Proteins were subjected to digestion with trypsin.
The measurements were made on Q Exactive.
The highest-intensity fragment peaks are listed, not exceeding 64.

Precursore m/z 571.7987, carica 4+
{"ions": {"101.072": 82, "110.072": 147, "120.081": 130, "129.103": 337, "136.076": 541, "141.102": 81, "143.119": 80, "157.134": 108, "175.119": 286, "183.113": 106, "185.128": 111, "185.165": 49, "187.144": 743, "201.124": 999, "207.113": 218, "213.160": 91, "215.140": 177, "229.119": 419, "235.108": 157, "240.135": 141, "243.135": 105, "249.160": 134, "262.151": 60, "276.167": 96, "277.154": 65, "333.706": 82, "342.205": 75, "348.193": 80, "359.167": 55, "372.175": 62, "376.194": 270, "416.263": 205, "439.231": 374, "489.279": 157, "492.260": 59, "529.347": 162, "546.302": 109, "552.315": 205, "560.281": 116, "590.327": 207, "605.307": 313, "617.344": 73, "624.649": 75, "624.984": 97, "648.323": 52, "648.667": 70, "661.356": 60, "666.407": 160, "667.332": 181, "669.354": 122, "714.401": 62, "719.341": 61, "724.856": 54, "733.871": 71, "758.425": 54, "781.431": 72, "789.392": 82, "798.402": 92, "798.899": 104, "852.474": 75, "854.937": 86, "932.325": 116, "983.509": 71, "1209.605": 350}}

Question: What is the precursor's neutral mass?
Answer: 2283.166 Da, calculated as (m/z − 1.00728) × 4.

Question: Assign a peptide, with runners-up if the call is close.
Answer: DLIAYLEEKPEMADHLAAVR (prob. 0.99)

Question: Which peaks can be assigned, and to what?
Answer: imm(H) (110.072) | imm(Y) (136.076) | int IA-CO (157.134) | y1 (175.119) | int IA (185.128) | a2 (201.124) | int AY-CO (207.113) | int LE-CO (215.140) | b2 (229.119) | int AY (235.108) | int LE (243.135) | int YL-CO (249.160) | int YL (277.154) | y6++ (333.706) | b3 (342.205) | int IAY (348.193) | int LEE (372.175) | y4 (416.263) | y9++ (492.260) | y5 (529.347) | y11++ (605.307) | y16+++ (624.649) | y16+++ M+1 (624.984) | y17+++ (648.323) | y6 (666.407) | y12++ (669.354) | y13++ (733.871) | y7 (781.431) | y14-H2O++ (789.392) | y14++ (798.402) | y14++ M+1 (798.899) | y8 (852.474) | y15++ (854.937) | y9 (983.509) | y11 (1209.605)